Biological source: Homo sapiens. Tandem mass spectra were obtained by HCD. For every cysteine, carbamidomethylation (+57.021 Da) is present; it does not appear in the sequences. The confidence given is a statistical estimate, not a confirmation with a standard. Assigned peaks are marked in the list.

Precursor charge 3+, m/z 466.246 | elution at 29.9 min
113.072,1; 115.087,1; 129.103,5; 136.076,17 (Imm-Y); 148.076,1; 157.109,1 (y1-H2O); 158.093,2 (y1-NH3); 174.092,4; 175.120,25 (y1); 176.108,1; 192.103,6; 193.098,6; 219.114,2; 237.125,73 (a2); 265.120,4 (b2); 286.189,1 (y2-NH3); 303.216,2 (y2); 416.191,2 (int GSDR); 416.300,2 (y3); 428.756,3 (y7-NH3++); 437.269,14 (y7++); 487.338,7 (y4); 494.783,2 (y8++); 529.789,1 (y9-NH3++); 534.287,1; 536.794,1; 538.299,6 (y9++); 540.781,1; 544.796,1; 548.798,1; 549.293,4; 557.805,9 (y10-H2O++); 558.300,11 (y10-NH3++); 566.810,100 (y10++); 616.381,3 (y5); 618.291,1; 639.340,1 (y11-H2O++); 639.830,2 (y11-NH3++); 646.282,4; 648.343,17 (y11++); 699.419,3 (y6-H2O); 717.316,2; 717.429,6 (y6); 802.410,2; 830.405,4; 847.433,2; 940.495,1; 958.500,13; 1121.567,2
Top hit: TYGSDRTEALKR - near certain
Formula: C58H97N19O21; Intensity explained: 82%; Backbone bonds with an ion: 11 of 11; Source protein: Propionyl-CoA carboxylase alpha chain, mitochondrial (PCCA, P05165); Protein positions: 454-465; Precursor neutral mass: 1395.716 Da; Order not shown by the fragments: none